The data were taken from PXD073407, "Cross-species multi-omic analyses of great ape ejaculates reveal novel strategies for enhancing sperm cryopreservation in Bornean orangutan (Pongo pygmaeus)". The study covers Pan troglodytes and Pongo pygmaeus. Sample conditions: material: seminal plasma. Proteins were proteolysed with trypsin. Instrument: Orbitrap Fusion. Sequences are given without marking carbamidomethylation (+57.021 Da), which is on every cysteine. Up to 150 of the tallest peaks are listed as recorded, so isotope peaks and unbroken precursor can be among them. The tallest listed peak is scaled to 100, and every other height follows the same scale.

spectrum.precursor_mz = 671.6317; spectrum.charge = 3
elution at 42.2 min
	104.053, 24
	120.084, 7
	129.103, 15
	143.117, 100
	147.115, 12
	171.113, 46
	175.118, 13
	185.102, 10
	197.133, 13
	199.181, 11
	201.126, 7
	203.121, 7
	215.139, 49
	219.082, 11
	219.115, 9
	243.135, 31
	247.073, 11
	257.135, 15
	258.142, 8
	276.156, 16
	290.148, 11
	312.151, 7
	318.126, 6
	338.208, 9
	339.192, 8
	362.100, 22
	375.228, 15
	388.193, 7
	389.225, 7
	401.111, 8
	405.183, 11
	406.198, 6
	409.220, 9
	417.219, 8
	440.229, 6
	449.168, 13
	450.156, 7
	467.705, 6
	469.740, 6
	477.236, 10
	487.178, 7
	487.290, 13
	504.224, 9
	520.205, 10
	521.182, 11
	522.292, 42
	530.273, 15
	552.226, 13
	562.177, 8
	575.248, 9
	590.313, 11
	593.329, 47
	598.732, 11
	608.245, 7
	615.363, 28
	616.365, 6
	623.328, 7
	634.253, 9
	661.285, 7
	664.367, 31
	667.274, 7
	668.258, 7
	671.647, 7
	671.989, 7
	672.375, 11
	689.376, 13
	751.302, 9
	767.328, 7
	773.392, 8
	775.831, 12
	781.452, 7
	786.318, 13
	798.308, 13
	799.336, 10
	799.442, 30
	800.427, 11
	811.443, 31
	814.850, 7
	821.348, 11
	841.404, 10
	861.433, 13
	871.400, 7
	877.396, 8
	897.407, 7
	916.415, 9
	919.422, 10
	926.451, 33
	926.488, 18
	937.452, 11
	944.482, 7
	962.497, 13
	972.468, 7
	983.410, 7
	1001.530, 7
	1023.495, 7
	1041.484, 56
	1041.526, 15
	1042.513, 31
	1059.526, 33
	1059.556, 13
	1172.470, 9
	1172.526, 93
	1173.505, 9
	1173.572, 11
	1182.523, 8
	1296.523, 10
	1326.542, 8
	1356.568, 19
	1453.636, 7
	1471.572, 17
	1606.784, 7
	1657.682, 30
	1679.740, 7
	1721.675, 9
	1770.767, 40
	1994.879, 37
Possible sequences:
1. EILSVDCSASNPSQAQLR plus a calcium ion in place of two protons (+37.947 Da), site not determined, low, 40%
2. anything else, low, 60%
Measured neutral mass: 2011.873 Da
What each peak is: 175.118: y1; 487.290: y4; 615.363: y5; 799.442: y7; 1471.572: y13; 1657.682: y15; 1770.767: y16; 243.135: b2; 338.208: b3-H2O; 215.139: a2; 616.365: y5 iso1